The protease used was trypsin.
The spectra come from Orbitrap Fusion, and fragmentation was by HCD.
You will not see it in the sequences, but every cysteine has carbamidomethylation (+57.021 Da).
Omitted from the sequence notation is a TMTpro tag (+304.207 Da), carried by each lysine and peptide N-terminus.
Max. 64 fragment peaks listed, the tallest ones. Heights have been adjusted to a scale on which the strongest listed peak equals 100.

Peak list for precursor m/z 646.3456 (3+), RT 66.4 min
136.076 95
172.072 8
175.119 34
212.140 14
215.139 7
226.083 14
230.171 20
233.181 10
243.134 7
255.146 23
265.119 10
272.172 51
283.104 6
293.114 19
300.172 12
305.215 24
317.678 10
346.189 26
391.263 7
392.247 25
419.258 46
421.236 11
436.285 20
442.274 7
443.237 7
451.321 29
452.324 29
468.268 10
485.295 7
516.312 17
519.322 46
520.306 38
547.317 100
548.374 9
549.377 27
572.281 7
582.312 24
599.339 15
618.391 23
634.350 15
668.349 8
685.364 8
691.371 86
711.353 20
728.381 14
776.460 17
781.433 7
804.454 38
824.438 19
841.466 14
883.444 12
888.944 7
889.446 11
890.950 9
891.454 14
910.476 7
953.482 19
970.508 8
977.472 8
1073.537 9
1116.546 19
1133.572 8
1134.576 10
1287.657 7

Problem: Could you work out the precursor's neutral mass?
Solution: It is 1936.015 Da, since (m/z − 1.00728) × 3 gives that value.

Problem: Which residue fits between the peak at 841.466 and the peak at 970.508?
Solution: Taking the difference yields 129.042, in agreement with glutamate (E), residue mass 129.043.

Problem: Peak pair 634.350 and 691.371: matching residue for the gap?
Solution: The gap is 57.021, which matches glycine (G), residue mass 57.021.

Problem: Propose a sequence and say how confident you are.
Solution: SQNGLYEIENGRPR (confident, 99%)

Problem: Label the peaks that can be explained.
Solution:
136.08: Imm-Y
172.07: internal NG
175.12: y(1)+
215.14: internal EI-CO
243.13: internal EI
255.15: y(2)-NH3+
265.12: internal YE-CO
272.17: y(2)+
293.11: internal YE
300.17: y(5)++
305.22: whole tag
392.25: b(1)+
421.24: y(7)++
468.27: y(4)-NH3+
485.30: y(4)+
520.31: b(2)+
582.31: y(5)-NH3+
599.34: y(5)+
634.35: b(3)+
691.37: b(4)+
711.35: y(6)-NH3+
728.38: y(6)+
776.46: a(5)+
804.45: b(5)+
824.44: y(7)-NH3+
841.47: y(7)+
953.48: y(8)-NH3+
970.51: y(8)+
1116.55: y(9)-NH3+
1133.57: y(9)+
1134.58: y(9)+ M+1

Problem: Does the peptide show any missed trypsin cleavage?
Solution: None were missed.